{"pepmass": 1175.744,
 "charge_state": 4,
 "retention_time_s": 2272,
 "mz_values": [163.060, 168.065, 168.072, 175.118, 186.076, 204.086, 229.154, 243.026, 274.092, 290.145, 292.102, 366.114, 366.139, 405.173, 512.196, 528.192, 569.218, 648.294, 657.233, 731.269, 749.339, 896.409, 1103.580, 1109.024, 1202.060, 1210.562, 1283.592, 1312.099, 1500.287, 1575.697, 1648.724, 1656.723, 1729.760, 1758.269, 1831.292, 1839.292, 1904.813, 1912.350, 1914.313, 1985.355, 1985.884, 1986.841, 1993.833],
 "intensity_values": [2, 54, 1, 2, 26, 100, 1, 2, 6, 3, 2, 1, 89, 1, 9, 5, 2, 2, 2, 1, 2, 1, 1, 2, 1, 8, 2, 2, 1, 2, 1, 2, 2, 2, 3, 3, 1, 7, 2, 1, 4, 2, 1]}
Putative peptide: SLGSGGSVSQLFSNFTGSVDDR carrying about 2483 Da of N-glycan of unsettled composition 0.90
Precursor neutral mass: 4698.947 Da
Marked peaks: [(168.065, "oxonium HexNAc-2H2O"), (175.118, "y_1"), (186.076, "oxonium HexNAc-H2O"), (204.086, "oxonium HexNAc"), (290.145, "y_2"), (366.139, "oxonium HexHexNAc"), (405.173, "y_3"), (512.196, "oxonium HexHexNAcFuc"), (528.192, "oxonium Hex2HexNAc"), (648.294, "y_6"), (749.339, "y_7"), (896.409, "y_8"), (1109.024, "Y0(2+)"), (1210.562, "Y1(2+)"), (1283.592, "Y1+Fuc(2+)"), (1312.099, "Y2(2+)")]

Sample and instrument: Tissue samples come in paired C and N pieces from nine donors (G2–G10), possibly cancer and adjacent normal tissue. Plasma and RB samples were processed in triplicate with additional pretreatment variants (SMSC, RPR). Digested with trypsin. The data were collected using HCD fragmentation.